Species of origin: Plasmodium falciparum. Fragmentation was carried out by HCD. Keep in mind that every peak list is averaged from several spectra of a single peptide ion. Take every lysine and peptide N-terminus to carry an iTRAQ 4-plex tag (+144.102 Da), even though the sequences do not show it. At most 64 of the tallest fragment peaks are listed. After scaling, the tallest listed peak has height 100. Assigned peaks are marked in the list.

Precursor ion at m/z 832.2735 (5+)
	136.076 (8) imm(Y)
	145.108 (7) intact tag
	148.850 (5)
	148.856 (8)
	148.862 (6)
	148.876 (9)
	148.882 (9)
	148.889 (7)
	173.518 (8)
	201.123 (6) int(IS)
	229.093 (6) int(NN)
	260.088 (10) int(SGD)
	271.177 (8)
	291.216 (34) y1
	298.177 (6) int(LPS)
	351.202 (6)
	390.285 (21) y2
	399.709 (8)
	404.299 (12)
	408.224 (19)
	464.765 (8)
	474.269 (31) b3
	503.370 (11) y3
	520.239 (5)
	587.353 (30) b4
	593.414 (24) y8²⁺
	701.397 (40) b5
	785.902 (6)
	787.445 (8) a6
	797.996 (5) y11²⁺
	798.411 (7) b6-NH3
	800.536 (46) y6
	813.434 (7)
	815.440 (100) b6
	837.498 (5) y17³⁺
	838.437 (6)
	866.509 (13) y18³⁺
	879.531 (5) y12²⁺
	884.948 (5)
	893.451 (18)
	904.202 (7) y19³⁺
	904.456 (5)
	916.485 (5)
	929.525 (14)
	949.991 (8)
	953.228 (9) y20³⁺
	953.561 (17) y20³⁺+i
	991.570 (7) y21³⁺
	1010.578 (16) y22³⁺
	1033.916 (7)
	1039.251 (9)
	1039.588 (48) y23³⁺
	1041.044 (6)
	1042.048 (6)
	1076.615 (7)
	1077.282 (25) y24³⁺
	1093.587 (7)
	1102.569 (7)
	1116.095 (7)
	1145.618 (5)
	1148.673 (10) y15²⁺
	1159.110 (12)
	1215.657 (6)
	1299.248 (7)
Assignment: LSEINNIISGDFLSTLKHEYFFDKLPSIIVK (confidence 99%)
Mods: only the fixed ones
Intensity explained: 67%